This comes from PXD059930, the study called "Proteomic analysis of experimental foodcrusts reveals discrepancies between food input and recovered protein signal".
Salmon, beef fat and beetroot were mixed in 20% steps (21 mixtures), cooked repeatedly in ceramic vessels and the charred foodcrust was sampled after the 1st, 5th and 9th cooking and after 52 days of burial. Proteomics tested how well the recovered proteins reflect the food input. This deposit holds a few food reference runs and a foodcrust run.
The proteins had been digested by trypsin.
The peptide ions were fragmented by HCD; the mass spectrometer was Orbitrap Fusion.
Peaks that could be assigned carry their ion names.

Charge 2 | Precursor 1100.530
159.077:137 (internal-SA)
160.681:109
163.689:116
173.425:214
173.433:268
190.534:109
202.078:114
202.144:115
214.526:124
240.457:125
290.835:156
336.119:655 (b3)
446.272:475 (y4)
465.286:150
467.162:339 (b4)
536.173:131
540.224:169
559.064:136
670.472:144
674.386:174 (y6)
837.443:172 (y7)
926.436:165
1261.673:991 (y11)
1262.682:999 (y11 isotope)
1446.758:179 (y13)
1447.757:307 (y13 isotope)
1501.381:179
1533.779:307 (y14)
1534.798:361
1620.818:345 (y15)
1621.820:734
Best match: DGYMISSGQPVVEYIDSAIR
How sure: 90%
Formula: C96H150N24O33S
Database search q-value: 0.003
Protein: KH type-2 domain-containing protein (BVRB_010820, A0A0J8B2L2)
Residues: 154-173
Observed mass: 2199.045 Da
Order not fixed by the main ion series: D1-Y3, G8-Q9, P10-E13, I15-D16, S17-R20